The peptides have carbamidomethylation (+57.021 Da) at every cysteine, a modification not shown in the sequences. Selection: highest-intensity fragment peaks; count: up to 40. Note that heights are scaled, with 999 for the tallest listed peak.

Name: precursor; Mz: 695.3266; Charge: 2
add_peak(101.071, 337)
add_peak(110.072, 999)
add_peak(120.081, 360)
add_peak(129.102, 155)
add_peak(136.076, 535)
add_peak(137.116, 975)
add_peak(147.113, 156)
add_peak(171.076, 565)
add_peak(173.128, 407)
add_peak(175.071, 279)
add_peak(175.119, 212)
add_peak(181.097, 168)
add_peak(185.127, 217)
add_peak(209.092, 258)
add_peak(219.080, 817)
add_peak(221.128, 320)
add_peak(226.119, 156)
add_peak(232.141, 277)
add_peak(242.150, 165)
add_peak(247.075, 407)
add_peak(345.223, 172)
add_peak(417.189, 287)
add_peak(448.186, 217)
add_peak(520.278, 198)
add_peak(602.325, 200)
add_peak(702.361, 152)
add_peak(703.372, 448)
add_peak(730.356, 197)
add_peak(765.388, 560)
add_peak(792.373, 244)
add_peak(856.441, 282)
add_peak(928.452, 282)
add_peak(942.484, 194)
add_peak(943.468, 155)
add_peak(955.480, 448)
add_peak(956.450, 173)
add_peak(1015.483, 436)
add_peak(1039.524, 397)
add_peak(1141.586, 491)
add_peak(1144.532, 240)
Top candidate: unidentified
Measured neutral mass: 1388.639 Da

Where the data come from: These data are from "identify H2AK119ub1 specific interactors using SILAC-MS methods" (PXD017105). The sample was prepared from Homo sapiens. Recorded for this sample: strain: HEK293T; material: nuclear extract pull-down; extract: mononucleosome pull-down, in-gel digest; bait: H2AK119ub1 mononucleosome and unmodified H2A mononucleosome mixed. Proteins were proteolysed with trypsin. Tandem mass spectra were obtained on Q Exactive by means of HCD fragmentation.